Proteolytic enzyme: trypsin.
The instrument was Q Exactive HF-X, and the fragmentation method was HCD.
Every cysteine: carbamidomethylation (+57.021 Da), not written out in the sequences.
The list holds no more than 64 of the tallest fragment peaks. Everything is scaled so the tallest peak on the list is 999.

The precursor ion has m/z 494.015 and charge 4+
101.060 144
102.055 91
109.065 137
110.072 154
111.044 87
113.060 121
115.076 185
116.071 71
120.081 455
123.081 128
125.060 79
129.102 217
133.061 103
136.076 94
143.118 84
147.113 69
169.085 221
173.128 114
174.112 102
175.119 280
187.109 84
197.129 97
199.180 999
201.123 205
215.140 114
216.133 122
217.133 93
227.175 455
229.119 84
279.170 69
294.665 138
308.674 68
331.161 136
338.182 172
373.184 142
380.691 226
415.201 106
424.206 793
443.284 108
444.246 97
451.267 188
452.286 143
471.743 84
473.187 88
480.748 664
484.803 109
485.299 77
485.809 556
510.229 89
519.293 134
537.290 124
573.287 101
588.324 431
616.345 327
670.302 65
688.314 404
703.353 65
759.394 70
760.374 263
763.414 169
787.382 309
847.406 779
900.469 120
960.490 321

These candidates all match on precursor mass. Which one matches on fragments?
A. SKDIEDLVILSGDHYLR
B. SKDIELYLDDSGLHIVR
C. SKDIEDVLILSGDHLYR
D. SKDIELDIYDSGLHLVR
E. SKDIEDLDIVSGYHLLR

The peptide is SKDIEDVLILSGDHLYR (C). The counts of b and y ions that match are 18 for A, 5 for B, 20 for C, 5 for D and 6 for E.

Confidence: very strong
Fragment annotation: 102.06 -> Imm-E, 110.07 -> Imm-H, 136.08 -> Imm-Y, 173.13 -> internal LS-CO, 175.12 -> y1, 199.18 -> internal LI-CO, 201.12 -> internal LS, 216.13 -> b2, 227.18 -> internal LI, 229.12 -> internal DI, 294.67 -> y4(2+), 331.16 -> b3, 338.18 -> y2, 380.69 -> y6(2+), 415.20 -> y7-H2O(2+), 424.21 -> y7(2+), 444.25 -> b4, 451.27 -> y3, 471.74 -> y8-H2O(2+), 473.19 -> internal DIED, 480.75 -> y8(2+), 537.29 -> y9(2+), 573.29 -> b5, 588.32 -> y4, 670.30 -> b6-H2O, 688.31 -> b6, 703.35 -> y5, 760.37 -> y6, 787.38 -> b7, 847.41 -> y7, 900.47 -> b8, 960.49 -> y8